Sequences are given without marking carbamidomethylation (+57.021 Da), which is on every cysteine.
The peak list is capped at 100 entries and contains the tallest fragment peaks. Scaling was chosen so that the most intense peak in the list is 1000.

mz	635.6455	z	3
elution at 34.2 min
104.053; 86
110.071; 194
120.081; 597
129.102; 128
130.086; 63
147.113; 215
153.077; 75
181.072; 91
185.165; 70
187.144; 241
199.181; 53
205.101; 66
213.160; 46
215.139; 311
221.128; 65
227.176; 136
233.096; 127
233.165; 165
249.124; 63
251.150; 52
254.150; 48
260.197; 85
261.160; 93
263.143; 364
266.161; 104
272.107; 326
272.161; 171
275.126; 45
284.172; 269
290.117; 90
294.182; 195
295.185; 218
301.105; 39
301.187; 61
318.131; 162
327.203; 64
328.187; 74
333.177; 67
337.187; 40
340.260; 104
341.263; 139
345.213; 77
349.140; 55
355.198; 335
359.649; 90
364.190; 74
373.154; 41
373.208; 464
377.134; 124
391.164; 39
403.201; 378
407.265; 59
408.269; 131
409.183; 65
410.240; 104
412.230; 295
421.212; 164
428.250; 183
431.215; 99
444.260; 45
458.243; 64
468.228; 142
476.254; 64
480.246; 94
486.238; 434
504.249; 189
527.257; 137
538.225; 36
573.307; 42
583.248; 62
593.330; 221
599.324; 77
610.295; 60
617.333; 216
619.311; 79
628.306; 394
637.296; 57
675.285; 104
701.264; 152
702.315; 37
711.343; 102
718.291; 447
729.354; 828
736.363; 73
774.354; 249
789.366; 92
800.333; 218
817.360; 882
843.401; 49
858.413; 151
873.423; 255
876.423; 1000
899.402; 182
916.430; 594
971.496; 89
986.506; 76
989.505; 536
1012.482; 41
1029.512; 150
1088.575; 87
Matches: {"[Carbamyl]-HHLGDDVVLFTTDGAHK": "confident, 99%"}
PTMs: carbamylation on the N-terminus
Chemical formula: C83H125N25O27
Calculated monoisotopic mass: 1903.9177 Da
Bonds covered: 13 of 16
Protein match: Beta-galactosidase (GLB1, P16278)
Position in protein: 209-225
Organism: Homo sapiens
Measured neutral mass: 1903.915 Da
Order taken from the database: G4-D6, G14-A15
Annotated peaks: 876.423 -> y(8), 817.360 -> b(7), 729.354 -> y(7), 120.081 -> imm(F), 916.430 -> b(8), 989.505 -> y(9), 718.291 -> b(6), 628.306 -> y(6), 412.230 -> y(4), 284.172 -> y(2), 147.113 -> y(1), 110.071 -> imm(H), 233.165 -> int LF-CO, 318.131 -> b(2), 858.413 -> y(8)-H2O, 1029.512 -> b(9), 527.257 -> y(5), 129.102 -> y(1)-H2O, 266.161 -> y(2)-H2O, 711.343 -> y(7)-H2O, 431.215 -> b(3), 261.160 -> int LF, 789.366 -> a(7), 181.072 -> b(1), 359.649 -> b(6)++, 971.496 -> y(9)-H2O, 1088.575 -> y(10), 153.077 -> a(1), 185.165 -> int VL-CO, 221.128 -> int FT-CO, 409.183 -> b(7)++, 249.124 -> int FT, 130.086 -> y(1)-NH3, 610.295 -> y(6)-H2O, 251.150 -> int HL, 213.160 -> int VL

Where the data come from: The sample was sourced from Homo sapiens. Proteolysis was carried out with trypsin. Ions fragmented via HCD.